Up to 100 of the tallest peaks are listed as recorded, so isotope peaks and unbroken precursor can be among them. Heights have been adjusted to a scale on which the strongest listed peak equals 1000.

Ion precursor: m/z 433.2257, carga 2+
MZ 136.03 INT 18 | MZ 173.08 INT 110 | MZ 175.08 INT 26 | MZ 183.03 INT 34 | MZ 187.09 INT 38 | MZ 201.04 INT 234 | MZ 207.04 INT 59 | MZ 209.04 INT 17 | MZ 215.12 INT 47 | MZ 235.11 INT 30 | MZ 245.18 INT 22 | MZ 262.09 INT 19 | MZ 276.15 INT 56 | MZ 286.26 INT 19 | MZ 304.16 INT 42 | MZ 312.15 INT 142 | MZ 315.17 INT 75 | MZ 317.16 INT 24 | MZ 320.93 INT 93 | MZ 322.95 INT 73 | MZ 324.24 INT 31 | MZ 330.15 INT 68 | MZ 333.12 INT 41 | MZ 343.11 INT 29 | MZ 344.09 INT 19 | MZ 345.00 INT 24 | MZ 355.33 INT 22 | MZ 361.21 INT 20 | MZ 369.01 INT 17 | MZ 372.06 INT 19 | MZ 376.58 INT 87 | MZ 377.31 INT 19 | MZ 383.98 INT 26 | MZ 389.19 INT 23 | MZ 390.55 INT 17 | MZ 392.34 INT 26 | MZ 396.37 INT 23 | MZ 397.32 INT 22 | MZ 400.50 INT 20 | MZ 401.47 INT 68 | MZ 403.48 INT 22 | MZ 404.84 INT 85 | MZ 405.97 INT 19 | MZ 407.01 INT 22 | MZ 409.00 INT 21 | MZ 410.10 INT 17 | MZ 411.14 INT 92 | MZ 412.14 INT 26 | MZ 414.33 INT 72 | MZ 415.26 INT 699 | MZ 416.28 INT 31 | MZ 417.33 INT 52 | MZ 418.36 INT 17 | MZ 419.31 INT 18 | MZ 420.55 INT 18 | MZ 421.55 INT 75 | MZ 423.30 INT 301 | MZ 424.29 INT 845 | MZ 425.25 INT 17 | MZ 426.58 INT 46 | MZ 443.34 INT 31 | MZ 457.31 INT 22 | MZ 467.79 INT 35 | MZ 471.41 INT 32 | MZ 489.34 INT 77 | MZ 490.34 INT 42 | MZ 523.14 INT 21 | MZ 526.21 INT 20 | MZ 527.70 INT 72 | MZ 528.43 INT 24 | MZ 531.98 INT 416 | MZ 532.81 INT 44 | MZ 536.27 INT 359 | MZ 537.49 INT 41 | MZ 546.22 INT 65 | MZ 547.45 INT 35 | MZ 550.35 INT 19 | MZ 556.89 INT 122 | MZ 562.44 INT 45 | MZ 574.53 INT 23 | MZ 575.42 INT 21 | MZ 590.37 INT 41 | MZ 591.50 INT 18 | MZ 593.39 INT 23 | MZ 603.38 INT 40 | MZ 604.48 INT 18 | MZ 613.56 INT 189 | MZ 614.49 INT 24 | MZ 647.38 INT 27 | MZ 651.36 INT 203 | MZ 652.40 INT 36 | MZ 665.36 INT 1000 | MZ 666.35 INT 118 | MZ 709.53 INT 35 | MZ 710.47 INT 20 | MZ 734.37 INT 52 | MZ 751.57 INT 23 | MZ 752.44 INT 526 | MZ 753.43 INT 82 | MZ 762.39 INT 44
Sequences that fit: {"ISEIM[+15.9949]TR": 0.99}
Elemental formula: C35H64N10O13S
Precursor error: -0.8 ppm
Share of listed intensity explained: 49%
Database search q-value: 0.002
Interpreted peaks: 173.08: a2; 175.08: y1; 201.04: b2; 276.15: y2; 312.15: b3-H2O; 330.15: b3; 376.58: y6++; 423.30: y3; 424.29: parent-H2O++; 443.34: b4; 536.27: y4; 590.37: b5; 591.50: b5 isotope; 647.38: y5-H2O; 665.36: y5; 666.35: y5 isotope; 734.37: y6-H2O; 752.44: y6; 753.43: y6 isotope

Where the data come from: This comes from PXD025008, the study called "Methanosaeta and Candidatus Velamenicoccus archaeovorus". Recorded for this sample: run type: fraction series; organism: Methanosaeta and Candidatus Velamenicoccus archaeovorus (enrichment culture); material: cells; medium: methanogenic medium with limonene as carbon source; fraction: gel slice 10. Proteins were subjected to digestion with trypsin. Recorded with CID fragmentation (instrument: LTQ Orbitrap Velos). Expect fragment mass errors of up to 0.5 m/z.